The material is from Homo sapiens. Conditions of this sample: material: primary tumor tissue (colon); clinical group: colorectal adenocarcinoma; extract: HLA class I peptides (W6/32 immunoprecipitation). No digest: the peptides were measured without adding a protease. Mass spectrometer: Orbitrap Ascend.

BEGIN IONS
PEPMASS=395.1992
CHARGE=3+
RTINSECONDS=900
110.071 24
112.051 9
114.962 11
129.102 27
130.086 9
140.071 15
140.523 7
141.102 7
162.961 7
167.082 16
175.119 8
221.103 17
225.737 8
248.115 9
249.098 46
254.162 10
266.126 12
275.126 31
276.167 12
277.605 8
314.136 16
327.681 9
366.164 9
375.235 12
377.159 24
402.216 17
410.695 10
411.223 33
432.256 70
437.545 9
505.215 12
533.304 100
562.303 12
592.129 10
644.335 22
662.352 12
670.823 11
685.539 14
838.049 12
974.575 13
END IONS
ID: QHQQETGRSL
Probability correct: 0.99
Alternative assignments: none found
Modified residues: none | Formula: C47H78N18O18 | Calculated mass: 1182.5741 Da | Mass error: +1.4 ppm | Share of listed intensity explained: 48% | Backbone bonds with an ion: 5 of 9 | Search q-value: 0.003 | Taxon: Homo sapiens | Precursor neutral mass: 1182.576 Da | Order not fixed by the main ion series: Q1-H2, R8-L10
Fragment ions: 533.304 is y(5) | 432.256 is y(4) | 249.098 is b(2)-17 | 377.159 is b(3)-17 | 110.071 is Imm-H | 644.335 is y(6)-18 | 266.126 is b(2) | 505.215 is b(4)-17 | 662.352 is y(6) | 375.235 is y(3) | 248.115 is b(2)-18